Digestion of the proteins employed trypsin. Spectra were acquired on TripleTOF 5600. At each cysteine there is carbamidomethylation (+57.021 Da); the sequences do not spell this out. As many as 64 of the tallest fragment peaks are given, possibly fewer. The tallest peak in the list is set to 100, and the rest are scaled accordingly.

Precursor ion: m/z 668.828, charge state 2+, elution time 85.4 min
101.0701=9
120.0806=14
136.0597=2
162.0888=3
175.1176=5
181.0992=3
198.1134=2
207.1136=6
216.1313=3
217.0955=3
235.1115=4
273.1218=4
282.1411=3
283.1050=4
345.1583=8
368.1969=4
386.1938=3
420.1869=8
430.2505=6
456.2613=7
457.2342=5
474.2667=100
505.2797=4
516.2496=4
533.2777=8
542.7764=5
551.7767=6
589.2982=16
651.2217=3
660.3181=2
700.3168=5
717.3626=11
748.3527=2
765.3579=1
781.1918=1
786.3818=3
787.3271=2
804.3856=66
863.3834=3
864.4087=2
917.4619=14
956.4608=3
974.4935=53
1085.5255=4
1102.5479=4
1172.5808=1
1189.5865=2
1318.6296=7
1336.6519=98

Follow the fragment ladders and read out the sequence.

In neutral form, the 2+ precursor at m/z 668.828 has a mass of 1335.641 Da.

Reading from the C-terminal end, the y series starts at water plus a proton (19.018):
y1 175.1176: +156.0998 = R
y? 474.2667: +299.1491 = a gap that may be L/I + W (this step gives no order)
y? 589.2982: +115.0315 = D
y? 717.3626: +128.0644 = Q
y? 804.3856: +87.0230 = S
y? 917.4619: +113.0763 = L/I
y? 974.4935: +57.0316 = G
y? 1102.5479: +128.0544 = Q
y? 1189.5865: +87.0386 = S
Mass difference, last y ion to MH+: 147.06 = F

b ions: N-terminus first, starting mass one proton (1.007):
b2 235.1115: +234.1042 = a gap that may be A + Y, or F + S, or H + P (this step gives no order)
b4 420.1869: +185.0754 = a gap that may be A + N, or G + Q (this step gives no order)
b5 533.2777: +113.0908 = L/I
b7 748.3527: +215.0750 = a gap that may be N + T, or Q + S (this step gives no order)
b8 863.3834: +115.0307 = D

Putting the steps together: FSQGLSQD[299.1491]R. This is not a full sequence. Each L may be isoleucine.

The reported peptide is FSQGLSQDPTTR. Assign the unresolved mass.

Gap 299.1491 -> PTT (299.148)
Its calculated mass is 1335.642 Da, and the precursor gives 1335.641.

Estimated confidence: 0.99
Labelled peaks: y1 at 175.1176, y4 at 474.2667, y5 at 589.2982, y6 at 717.3626, y7 at 804.3856, y8 at 917.4619, y9 at 974.4935, y10 at 1102.5479, y10++ at 551.7767, y11 at 1189.5865, b2 at 235.1115, b4 at 420.1869, b5 at 533.2777, b7 at 748.3527, b8 at 863.3834, y4-H2O at 456.2613, y4-NH3 at 457.2342, y6-NH3 at 700.3168, y7-H2O at 786.3818, y9-H2O at 956.4608, y10-NH3 at 1085.5255, y10-H2O++ at 542.7764, b2-H2O at 217.0955, b3-H2O at 345.1583, b5-NH3 at 516.2496, a2 at 207.1136, a5 at 505.2797, parent-NH3++ at 660.3181, parent at 1336.6519, immonium Q at 101.0701, immonium F at 120.0806